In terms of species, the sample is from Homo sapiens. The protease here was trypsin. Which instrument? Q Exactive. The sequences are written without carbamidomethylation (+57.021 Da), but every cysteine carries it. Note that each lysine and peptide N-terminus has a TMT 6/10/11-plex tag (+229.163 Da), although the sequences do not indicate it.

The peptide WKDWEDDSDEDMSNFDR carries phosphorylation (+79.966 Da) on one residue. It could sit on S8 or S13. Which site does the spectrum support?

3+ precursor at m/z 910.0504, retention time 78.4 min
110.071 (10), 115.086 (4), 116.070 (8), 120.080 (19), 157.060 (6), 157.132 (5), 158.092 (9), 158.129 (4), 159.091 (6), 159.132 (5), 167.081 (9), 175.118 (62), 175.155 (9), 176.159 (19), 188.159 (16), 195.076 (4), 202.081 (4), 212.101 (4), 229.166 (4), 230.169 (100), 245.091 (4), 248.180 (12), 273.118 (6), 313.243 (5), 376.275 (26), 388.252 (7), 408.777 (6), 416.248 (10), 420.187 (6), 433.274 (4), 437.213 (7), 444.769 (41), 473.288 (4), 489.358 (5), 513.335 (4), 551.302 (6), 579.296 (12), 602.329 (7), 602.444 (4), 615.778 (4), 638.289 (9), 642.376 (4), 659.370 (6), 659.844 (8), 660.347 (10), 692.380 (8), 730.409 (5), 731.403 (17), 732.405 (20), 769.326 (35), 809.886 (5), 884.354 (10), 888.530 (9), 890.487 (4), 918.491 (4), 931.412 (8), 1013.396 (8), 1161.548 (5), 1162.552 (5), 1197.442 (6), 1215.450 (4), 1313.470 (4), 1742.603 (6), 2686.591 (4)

A fit to y5 at 638.289, y6 at 769.326 and y7 at 884.354 is obtained with S8 and not with S13. Site assignment: S8 (WKDWEDDS(ph)DEDMSNFDR).

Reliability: secure
Fragment assignments:
m/z 120.080: imm F
m/z 158.092: y1-NH3
m/z 159.091: imm W
m/z 175.118: y1
m/z 202.081: SN internal
m/z 230.169: whole tag
m/z 273.118: y2-NH3
m/z 388.252: a1
m/z 416.248: b1
m/z 420.187: y3-NH3
m/z 437.213: y3
m/z 444.769: b3++
m/z 473.288: KD internal
m/z 602.329: b5++
m/z 638.289: y5
m/z 659.370: KDW internal
m/z 659.844: b6++
m/z 660.347: b6++ iso1
m/z 769.326: y6
m/z 884.354: y7
m/z 888.530: b3
m/z 931.412: b11-H3PO4++
m/z 1013.396: y8
m/z 1197.442: y10-H3PO4
m/z 1742.603: y14-H3PO4